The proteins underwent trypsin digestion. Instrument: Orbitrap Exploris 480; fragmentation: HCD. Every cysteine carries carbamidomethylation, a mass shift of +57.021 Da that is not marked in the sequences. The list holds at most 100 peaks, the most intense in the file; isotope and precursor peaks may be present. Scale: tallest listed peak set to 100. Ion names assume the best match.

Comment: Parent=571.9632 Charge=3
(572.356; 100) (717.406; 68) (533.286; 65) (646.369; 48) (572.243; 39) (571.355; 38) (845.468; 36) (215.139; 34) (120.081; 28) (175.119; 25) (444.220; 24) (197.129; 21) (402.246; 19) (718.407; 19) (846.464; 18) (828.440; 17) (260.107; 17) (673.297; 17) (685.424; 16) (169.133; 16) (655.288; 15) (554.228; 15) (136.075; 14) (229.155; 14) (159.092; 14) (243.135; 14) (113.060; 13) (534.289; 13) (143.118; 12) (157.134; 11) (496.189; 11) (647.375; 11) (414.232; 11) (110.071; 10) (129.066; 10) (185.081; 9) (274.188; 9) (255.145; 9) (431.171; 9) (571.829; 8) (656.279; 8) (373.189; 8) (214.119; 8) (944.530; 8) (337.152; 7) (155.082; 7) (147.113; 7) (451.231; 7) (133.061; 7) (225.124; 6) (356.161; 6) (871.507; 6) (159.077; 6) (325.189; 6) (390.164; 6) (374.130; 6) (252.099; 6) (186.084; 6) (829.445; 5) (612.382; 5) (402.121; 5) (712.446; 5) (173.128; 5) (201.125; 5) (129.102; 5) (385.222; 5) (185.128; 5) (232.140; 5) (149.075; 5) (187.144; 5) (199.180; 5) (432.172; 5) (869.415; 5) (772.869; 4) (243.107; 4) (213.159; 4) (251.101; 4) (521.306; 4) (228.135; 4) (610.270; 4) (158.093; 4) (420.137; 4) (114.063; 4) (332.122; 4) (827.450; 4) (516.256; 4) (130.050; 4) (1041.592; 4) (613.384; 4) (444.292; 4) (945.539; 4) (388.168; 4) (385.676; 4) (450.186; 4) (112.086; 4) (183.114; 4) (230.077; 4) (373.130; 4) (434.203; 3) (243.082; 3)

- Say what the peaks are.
  - y1 +R, 175.119
- y2 +V, 274.188
- y3 +Q, 402.246
- y4 +M, 533.286
- y5 +I, 646.369
- y6 +A, 717.406
- y7 +Q, 845.468
- y8 +V, 944.530
- y9 +P, 1041.592
- y9(2+), 521.306
- b2 +EI, 243.135
- b6, 673.297
- b8 +PV, 869.415
- y1-NH3, 158.093
- y3-NH3, 385.222
- y4-NH3, 516.256
- y7-NH3, 828.440
- b2-H2O, 225.124
- b3-H2O, 356.161
- b6-H2O, 655.288
- b6-NH3, 656.279
- a2, 215.139
- internal GP, 155.082
- internal AI-CO, 157.134
- internal PV-CO, 169.133
- internal AI, 185.128
- internal PV, 197.129
- internal VQ, 228.135
- internal QN, 243.107
- internal MQ, 260.107
- internal PVQ, 325.189
- internal IMQ, 373.189
- internal MQNG, 431.171
- immonium R-NH3, 112.086
- internal MQNG+i, 432.172
- y4+i, 534.289
- y5+i, 647.375
- y6+i, 718.407
- y7-NH3+i, 829.445
- y8+i, 945.539

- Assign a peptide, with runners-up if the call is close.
  EIMQNGPVQAIMQVR
P(correct): 99%
Runners-up: none close

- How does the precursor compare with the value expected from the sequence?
  The error is -1.4 ppm relative to the theoretical m/z of 571.9640.

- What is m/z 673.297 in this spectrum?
  The identity of the m/z 673.297 peak is b6: the first 6 residues (EIMQNG), charge 1+.

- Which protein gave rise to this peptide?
  Tubulointerstitial nephritis antigen (TINAG, Q9UJW2), residues 367 to 381.